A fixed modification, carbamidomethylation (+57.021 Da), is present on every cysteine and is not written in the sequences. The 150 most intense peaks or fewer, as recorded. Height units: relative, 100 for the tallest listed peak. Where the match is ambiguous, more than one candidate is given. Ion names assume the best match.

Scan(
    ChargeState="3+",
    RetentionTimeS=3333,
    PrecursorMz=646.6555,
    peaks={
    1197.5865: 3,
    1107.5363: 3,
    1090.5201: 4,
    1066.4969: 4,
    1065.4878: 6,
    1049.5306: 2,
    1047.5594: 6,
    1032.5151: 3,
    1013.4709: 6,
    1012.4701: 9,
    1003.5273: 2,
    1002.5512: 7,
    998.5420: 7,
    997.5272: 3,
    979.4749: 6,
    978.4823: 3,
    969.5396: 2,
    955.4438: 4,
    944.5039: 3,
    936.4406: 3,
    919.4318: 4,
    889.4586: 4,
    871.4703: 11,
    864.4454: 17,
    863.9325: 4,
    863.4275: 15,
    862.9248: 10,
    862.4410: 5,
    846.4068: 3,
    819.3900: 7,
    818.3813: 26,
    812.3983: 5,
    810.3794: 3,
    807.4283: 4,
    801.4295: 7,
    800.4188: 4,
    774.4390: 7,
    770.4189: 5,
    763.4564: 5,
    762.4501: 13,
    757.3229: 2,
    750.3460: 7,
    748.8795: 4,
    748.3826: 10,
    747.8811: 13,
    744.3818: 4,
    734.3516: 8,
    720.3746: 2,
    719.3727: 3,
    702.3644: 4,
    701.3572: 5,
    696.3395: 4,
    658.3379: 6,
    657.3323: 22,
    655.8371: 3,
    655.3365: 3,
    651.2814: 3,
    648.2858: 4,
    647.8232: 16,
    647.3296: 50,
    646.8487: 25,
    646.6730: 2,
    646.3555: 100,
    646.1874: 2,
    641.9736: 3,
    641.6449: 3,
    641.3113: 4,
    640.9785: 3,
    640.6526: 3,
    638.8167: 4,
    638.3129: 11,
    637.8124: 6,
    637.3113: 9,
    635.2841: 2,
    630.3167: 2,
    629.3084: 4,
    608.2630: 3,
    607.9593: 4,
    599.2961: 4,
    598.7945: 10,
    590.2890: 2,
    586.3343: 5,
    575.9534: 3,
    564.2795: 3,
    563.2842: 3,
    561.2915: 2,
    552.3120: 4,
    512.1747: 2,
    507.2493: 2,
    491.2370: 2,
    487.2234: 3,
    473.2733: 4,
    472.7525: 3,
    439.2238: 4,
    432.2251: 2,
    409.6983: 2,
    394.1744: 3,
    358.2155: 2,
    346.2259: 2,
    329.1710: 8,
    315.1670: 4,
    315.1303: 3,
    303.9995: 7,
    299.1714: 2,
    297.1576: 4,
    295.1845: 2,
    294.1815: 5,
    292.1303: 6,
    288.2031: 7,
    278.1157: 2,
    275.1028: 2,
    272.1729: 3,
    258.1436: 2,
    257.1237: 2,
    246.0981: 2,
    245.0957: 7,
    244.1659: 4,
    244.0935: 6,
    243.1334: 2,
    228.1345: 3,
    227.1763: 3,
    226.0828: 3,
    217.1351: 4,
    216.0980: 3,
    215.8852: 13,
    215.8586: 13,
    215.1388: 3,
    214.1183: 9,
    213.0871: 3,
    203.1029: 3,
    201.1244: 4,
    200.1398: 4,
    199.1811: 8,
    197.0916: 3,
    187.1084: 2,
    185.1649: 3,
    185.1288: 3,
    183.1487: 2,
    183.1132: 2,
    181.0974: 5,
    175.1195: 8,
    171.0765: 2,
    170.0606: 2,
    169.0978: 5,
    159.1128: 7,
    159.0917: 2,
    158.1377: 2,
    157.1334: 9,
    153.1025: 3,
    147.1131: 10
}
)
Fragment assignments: none made
Leading candidate: unidentified
Precursor neutral mass: 1936.945 Da

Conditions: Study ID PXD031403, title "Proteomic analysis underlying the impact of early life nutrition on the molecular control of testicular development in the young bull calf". This one is from Bos taurus. The sample: material: testes parenchyma. Proteins were digested with trypsin. Acquisition: HCD on Q Exactive.